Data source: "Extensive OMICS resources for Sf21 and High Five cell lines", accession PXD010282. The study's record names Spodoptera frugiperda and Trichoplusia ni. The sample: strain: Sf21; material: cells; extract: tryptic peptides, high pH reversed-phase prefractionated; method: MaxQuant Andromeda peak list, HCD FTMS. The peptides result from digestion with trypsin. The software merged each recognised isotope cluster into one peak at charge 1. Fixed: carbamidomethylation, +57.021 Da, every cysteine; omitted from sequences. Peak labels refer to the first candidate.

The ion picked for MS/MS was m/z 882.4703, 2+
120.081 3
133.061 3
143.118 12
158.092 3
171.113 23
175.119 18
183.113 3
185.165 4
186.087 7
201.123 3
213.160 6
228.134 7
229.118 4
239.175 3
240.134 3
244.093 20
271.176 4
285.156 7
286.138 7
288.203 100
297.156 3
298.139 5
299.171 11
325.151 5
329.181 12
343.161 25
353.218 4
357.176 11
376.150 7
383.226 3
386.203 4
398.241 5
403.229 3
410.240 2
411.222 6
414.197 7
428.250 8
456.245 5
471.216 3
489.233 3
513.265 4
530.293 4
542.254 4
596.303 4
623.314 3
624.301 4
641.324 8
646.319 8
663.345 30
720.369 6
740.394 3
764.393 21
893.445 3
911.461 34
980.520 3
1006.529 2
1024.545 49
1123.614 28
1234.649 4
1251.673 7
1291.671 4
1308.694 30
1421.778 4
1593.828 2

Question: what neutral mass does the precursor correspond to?
The calculation (m/z − 1.00728) × 2 returns 1762.926 Da.

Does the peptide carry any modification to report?
No.

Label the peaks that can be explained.
120.081,imm F
143.118,a2+
158.092,y1-NH3+
171.113,b2+
175.119,y1+
185.165,int(VL-CO)
186.087,int(GQ)
201.123,int(DL-CO)
213.160,int(VL)
228.134,b3+
229.118,int(DL)
244.093,int(AGD)
271.176,y2-NH3+
285.156,int(GQV)
286.138,int(GDL)
288.203,y2+
299.171,int(LGQ)
325.151,b4-H2O+
343.161,b4+
357.176,int(AGDL)
376.150,int(PYD)
386.203,y3-NH3+
398.241,int(LGQV)
403.229,y3+
414.197,int(DLGQ)
428.250,a5+
456.245,b5+
489.233,int(PYDL)
513.265,b6+
623.314,b7-H2O+
624.301,b7-NH3+
641.324,b7+
646.319,y5-NH3+
663.345,y5+
740.394,b8+
764.393,y6+
893.445,y7-H2O+
911.461,y7+
1006.529,y8-H2O+
1024.545,y8+
1123.614,y9+
1234.649,y10-NH3+
1251.673,y10+
1291.671,y11-NH3+
1308.694,y11+
1421.778,y12+
1593.828,y14+

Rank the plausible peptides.
VAGDLGQVLFTPYDLR
Confidence: 0.85
Alternatives: VAGDLGQVLFTPYDIR (prob. 0.15)
The sequence fits with Ile and with Leu.

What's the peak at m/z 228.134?
At m/z 228.134: b3+, corresponding to the first 3 residues (VAG), charge 1+.